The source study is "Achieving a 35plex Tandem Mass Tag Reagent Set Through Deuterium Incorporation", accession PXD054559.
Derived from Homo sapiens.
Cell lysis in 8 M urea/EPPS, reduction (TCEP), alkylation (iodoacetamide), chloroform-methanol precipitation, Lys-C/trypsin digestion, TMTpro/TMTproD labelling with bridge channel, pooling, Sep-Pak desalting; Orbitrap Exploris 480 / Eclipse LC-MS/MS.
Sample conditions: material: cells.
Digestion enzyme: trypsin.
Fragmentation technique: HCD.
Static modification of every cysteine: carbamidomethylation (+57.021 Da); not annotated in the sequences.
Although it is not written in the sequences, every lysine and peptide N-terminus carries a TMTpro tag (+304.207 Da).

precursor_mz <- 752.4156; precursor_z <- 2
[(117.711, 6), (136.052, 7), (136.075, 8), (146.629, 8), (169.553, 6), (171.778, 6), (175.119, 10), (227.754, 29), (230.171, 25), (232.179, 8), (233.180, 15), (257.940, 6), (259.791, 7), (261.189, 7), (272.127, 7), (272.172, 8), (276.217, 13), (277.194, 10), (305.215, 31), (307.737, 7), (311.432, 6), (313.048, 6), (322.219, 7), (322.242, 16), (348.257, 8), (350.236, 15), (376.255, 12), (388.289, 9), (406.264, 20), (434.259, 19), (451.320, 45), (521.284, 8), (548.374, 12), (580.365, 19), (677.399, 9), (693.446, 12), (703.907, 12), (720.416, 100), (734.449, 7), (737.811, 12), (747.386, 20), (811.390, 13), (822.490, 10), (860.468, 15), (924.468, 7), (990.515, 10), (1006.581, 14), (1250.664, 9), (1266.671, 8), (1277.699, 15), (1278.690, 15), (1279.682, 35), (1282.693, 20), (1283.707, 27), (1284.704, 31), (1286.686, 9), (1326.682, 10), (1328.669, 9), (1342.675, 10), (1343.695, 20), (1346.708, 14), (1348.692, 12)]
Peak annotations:
451.320  y1 +K
580.365  y2 +E
693.446  y3 +I
822.490  y4 +E
434.259  b1 +E
811.390  b4 +M(+15.99)TE
924.468  b5 +I
1006.581  y6-CH4SO
747.386  b4-CH4SO
860.468  b5-CH4SO
406.264  a1
720.416  precursor-CH4SO++
305.215  tag ion
First choice: EM(+15.99)TEIEK
Confidence: firm, 99%
Mods: oxidation on M2
Calculated monoisotopic mass: 1502.8147 Da
Cleavages seen: 5 of 6
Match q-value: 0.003
Protein match: ATP-binding cassette sub-family B member 10, mitochondrial (ABCB10, Q9NRK6)
Observed mass: 1502.817 Da
Residues the ladder does not order: M2-T3